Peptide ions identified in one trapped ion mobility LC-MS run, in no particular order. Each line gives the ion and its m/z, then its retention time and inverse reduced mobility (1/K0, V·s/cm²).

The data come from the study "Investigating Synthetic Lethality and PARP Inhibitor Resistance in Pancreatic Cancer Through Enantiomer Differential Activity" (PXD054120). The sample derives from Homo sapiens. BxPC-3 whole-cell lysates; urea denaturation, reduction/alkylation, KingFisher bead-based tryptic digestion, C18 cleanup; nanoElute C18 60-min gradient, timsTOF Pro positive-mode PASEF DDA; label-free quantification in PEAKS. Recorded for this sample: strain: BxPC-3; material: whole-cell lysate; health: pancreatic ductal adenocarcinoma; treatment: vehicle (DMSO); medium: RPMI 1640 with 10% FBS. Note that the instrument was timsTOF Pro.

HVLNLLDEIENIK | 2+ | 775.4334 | 47.0 min | 1.053
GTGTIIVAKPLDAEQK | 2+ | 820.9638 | 25.6 min | 1.095
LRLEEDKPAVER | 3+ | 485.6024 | 17.5 min | 0.797
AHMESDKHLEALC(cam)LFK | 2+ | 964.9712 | 29.0 min | 1.139
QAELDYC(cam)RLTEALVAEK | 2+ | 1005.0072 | 38.6 min | 1.171
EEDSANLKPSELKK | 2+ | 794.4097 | 14.9 min | 0.991
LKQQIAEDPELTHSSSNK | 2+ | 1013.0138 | 17.0 min | 1.118
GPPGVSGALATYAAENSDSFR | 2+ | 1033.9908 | 38.2 min | 1.128
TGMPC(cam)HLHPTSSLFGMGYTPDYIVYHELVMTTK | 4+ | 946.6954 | 47.2 min | 1.015
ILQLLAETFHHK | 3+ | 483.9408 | 34.1 min | 0.753
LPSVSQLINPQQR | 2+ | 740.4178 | 38.5 min | 0.979
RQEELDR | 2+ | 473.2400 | 10.3 min | 0.770
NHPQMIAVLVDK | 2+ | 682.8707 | 29.0 min | 0.969
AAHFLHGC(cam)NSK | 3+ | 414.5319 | 10.5 min | 0.757
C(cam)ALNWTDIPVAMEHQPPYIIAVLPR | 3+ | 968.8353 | 55.2 min | 0.982
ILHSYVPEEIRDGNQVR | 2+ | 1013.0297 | 24.5 min | 1.187
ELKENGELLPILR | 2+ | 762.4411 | 37.1 min | 0.989
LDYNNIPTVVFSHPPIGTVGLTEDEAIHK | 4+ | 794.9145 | 45.5 min | 1.027
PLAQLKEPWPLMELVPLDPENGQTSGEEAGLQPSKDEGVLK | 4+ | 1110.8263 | 52.5 min | 1.137
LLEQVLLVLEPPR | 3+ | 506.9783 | 54.3 min | 0.788
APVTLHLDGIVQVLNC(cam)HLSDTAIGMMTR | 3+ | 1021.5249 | 54.1 min | 1.059
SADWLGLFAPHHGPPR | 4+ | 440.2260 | 37.9 min | 0.740
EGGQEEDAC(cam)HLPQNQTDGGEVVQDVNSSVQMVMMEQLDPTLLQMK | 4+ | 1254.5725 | 56.5 min | 1.169
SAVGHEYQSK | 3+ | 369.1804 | 10.3 min | 0.690
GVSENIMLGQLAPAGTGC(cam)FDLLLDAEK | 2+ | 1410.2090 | 55.8 min | 1.356
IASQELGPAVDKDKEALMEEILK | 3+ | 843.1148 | 41.0 min | 0.982